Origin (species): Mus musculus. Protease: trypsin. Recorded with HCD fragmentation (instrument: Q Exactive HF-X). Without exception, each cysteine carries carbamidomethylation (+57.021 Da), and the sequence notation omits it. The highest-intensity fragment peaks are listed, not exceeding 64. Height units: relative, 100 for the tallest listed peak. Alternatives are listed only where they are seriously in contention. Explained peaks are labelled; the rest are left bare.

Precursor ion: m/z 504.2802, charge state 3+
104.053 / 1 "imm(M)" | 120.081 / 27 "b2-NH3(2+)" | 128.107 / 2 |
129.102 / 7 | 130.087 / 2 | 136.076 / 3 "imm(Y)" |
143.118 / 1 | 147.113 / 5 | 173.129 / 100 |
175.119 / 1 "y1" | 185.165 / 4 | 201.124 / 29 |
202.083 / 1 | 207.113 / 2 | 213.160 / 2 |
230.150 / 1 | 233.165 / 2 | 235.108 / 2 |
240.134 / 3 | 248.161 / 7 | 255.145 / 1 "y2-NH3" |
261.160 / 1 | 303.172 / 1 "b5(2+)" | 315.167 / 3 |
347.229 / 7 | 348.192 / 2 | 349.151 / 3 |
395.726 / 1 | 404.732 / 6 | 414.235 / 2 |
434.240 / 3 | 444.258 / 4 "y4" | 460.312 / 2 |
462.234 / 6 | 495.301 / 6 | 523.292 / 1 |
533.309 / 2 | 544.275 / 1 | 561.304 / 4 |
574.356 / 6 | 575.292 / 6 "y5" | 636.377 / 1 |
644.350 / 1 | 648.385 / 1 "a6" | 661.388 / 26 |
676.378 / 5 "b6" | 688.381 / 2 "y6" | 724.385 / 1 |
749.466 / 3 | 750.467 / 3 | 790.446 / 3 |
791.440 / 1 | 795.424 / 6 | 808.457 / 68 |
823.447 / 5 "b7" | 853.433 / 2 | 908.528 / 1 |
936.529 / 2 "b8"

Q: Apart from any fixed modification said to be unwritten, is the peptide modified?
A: Negative.

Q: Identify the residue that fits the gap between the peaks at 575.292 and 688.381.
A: The step is 113.089; leucine or isoleucine (L/I) has residue mass 113.084 and matches it.

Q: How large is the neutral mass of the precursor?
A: Subtract 1.00728 from the m/z and multiply the result by 3: 1509.819 Da.

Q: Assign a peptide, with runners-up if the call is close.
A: RVVYSAFLMATPR
Certainty: 99%
Probable co-eluting peptide: SLFSNIVTK [z=2] - y1 147.11, b2 201.12, y2 248.16, y3 347.23, b3 348.19, y4 460.31, y5 574.36, y6 661.39, y7 808.46